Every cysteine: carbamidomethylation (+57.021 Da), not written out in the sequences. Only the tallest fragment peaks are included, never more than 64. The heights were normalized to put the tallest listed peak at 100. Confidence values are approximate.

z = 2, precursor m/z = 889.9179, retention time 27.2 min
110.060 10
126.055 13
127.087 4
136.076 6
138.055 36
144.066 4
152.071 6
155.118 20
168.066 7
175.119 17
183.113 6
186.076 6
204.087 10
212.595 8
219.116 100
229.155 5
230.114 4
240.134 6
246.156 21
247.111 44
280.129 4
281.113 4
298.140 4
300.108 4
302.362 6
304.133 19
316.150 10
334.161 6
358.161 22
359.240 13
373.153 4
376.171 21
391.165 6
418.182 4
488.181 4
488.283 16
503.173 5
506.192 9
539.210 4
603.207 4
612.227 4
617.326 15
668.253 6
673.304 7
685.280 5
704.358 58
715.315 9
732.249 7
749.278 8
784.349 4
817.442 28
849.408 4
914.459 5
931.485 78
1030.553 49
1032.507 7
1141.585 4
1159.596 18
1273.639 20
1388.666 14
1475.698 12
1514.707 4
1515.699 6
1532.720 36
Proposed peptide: M[Oxidation]VGSDNEVNLSEEIAR (near certain, 99%)
Molecular formula: C71H119N21O30S | Calculated mass: 1777.8152 Da | Precursor mass error: +3.4 ppm | Explained intensity: 70% | Source protein: Acetyl-coenzyme A carboxylase carboxyl transferase subunit alpha (accA, Q5ZXE6) | Taxon: Legionella pneumophila | Measured neutral mass: 1777.821 Da | Residues the ladder does not order: M1-V2
Fragment annotation:
175.119	y1
183.113	b2-CH4SO
219.116	a2
240.134	b3-CH4SO
246.156	y2
247.111	b2
304.133	b3
359.240	y3
373.153	b4-H2O
391.165	b4
488.181	b5-H2O
488.283	y4
506.192	b5
603.207	b6-NH3
617.326	y5
685.280	b7-CH4SO
704.358	y6
732.249	b7-NH3
749.278	b7
784.349	b8-CH4SO
817.442	y7
914.459	y8-NH3
931.485	y8
1030.553	y9
1141.585	y10-H2O
1159.596	y10
1273.639	y11
1388.666	y12
1475.698	y13
1514.707	y14-H2O
1515.699	y14-NH3
1532.720	y14

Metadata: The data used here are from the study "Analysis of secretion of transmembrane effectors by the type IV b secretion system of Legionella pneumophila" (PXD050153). This sample is of Legionella pneumophila origin. Digestion: trypsin. Fragmentation by HCD; spectra measured on Q Exactive.